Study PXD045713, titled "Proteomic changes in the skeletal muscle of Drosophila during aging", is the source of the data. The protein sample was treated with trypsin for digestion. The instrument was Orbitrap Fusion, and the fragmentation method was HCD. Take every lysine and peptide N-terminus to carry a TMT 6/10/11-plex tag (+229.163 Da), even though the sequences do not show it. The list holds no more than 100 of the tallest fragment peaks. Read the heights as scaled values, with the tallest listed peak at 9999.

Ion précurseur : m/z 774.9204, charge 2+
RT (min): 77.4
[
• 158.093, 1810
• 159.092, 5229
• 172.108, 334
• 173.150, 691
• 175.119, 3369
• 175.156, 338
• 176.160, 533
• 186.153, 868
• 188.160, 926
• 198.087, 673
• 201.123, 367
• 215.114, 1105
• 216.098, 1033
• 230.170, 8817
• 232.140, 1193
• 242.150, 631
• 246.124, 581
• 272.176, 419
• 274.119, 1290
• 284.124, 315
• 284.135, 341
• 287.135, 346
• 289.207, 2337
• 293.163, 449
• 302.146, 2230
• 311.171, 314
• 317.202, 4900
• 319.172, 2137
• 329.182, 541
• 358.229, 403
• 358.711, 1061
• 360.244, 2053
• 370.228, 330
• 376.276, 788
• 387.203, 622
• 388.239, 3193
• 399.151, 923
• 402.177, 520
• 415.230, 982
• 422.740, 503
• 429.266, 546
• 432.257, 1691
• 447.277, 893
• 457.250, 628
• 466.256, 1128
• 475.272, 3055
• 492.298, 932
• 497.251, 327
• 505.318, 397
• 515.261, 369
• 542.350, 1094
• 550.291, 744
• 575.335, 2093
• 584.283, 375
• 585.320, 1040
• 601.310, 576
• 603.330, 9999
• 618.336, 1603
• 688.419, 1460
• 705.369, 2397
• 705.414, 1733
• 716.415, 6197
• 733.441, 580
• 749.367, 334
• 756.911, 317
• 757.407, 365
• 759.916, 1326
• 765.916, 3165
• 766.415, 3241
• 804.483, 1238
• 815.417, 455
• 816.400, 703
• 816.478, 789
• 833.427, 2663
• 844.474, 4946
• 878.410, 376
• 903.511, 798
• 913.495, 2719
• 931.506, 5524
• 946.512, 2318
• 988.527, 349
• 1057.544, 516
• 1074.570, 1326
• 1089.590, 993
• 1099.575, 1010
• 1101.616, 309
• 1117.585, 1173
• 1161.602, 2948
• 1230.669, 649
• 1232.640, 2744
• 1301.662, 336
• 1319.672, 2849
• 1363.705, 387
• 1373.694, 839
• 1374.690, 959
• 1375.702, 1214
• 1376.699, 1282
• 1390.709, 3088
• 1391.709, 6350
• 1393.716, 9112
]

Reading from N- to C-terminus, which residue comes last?
Arginine, i.e. R.

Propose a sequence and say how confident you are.
SASQIQSWLSGR - 99%

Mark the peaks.
y1 175.119; y2 232.140; y3 319.172; y4 432.257; y5 618.336; y6 705.369; y7 833.427; y8 946.512; y9 1074.570; y10 1161.602; y11 1232.640; b1 317.202; b2 388.239; b3 475.272; b4 603.330; b5 716.415; b6 844.474; b7 931.506; b8 1117.585; b9 1230.669; y1-NH3 158.093; y2-NH3 215.114; y3-NH3 302.146; y4-NH3 415.230; y5-NH3 601.310; y7-H2O 815.417; y7-NH3 816.400; y9-NH3 1057.544; b2-H2O 370.228; b4-H2O 585.320; b7-H2O 913.495; b8-H2O 1099.575; a1 289.207; a2 360.244; a3 447.277; a4 575.335; a5 688.419; a6 816.478; a7 903.511; a8 1089.590; parent-H2O^2+ 765.916; parent-NH3^2+ 766.415; SQ-H2O internal 198.087; LS internal 201.123; SQ internal 216.098; QI internal 242.150; SW-CO internal 246.124; SW internal 274.119; ASQ internal 287.135; SQI-H2O internal 311.171; SQI internal 329.182; SWL internal 387.203; QSW internal 402.177; IQSW internal 515.261; immonium W 159.092; cleaved tag 230.170

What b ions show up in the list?
b1, b2, b3, b4, b5, b6, b7, b8 and b9.

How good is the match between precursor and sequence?
Error in ppm: +0.2 (calculated m/z 774.9202).